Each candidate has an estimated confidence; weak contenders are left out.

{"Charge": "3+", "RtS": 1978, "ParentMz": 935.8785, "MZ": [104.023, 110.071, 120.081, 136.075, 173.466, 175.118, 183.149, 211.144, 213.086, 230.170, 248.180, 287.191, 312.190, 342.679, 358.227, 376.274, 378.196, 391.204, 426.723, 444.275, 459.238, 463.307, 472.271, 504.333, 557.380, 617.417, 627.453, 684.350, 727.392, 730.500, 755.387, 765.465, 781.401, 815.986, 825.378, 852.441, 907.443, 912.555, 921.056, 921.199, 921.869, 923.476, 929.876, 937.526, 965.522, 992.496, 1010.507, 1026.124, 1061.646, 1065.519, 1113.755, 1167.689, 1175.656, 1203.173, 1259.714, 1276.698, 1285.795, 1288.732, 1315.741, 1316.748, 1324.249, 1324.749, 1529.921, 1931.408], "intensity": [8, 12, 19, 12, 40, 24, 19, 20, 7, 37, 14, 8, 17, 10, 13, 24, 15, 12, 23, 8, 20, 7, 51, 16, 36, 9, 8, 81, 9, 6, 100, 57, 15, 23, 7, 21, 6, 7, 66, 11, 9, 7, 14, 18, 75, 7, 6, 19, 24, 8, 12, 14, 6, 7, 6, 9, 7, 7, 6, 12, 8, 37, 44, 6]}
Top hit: (tmt)-GANPDAPLPLTPFGDK(tmt)ELLILR
Chance of being right: 99%
Elemental formula: C124[13C]8H215N29[15N]2O35
Intensity explained: 69%
Species: Chaetomium thermophilum
Peaks accounted for:
m/z 755.387: b6
m/z 684.350: b5
m/z 965.522: b8
m/z 921.056: y14²⁺
m/z 765.465: y11²⁺
m/z 472.271: b3
m/z 1529.921: y11
m/z 230.170: intact tag
m/z 557.380: y7²⁺
m/z 175.118: y1
m/z 1061.646: y17²⁺
m/z 815.986: y12²⁺
m/z 852.441: b7
m/z 211.144: internal PL
m/z 1026.124: y16²⁺
m/z 120.081: immonium F
m/z 183.149: internal PL-CO
m/z 937.526: a8
m/z 312.190: internal PLT
m/z 1167.689: y19²⁺
m/z 929.876: p-H2O³⁺
m/z 358.227: b2
m/z 1113.755: y7
m/z 1276.698: b11
m/z 727.392: a6
m/z 627.453: y5
m/z 444.275: a3
m/z 287.191: b1
m/z 1285.795: y9
m/z 1203.173: b19²⁺
m/z 213.086: internal PD
m/z 1259.714: b20²⁺
m/z 1175.656: b10

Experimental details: The sample under study is from Thermochaetoides thermophila. Enzyme used for proteolysis: trypsin. The peptide ions were fragmented by HCD; the mass spectrometer was Q Exactive Plus.